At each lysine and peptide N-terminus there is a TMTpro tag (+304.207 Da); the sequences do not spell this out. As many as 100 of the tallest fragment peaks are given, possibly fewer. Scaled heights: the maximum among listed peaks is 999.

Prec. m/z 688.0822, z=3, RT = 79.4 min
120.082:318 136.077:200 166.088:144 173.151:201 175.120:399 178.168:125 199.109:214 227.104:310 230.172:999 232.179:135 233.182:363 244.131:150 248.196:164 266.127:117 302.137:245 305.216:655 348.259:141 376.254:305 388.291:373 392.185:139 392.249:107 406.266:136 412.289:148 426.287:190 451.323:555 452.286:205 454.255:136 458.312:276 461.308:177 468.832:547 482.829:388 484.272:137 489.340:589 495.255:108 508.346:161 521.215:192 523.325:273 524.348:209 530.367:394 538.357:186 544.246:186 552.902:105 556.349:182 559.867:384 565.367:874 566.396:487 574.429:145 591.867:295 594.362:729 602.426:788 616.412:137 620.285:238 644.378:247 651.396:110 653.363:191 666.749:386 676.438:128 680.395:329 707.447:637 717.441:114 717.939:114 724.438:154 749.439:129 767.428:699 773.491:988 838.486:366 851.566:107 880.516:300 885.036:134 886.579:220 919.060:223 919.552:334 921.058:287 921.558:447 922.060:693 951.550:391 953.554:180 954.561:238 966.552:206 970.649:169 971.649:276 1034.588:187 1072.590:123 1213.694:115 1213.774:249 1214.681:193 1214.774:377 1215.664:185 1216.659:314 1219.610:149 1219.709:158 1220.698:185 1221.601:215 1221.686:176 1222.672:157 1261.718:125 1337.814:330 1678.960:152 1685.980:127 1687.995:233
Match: KNIM(ox)ALSDGGK (confidence 0.99)
Modifications: oxidation on M4
Formula: C71[13C]21H159N17[15N]6O26S
Calculated mass: 2061.2074 Da
Taxon: Mus musculus
Identified fragments: 305.216 -> whole tag | 426.287 -> b2++ | 451.323 -> y1 | 482.829 -> b3++ | 508.346 -> y2 | 556.349 -> b4++ | 565.367 -> y3 | 591.867 -> b5++ | 666.749 -> parent-CH4SO+++ | 680.395 -> y4 | 749.439 -> b8++ | 767.428 -> y5 | 851.566 -> b2 | 880.516 -> y6 | 951.550 -> y7 | 1034.588 -> y8-CH4SO | 1261.718 -> y10-CH4SO

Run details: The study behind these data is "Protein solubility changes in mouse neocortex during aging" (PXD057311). The specimen is from Mus musculus. The study examines how protein solubility changes in mouse neocortex during aging, profiling the insoluble proteome (insolubilome) as a readout of proteostasis. Neocortex tissue fractions from mice of different ages were labelled with 18-plex TMT, pooled and fractionated, so every run contains all conditions. Enzyme: trypsin. The instrument in this experiment was Orbitrap Exploris 480; ions were fragmented by HCD.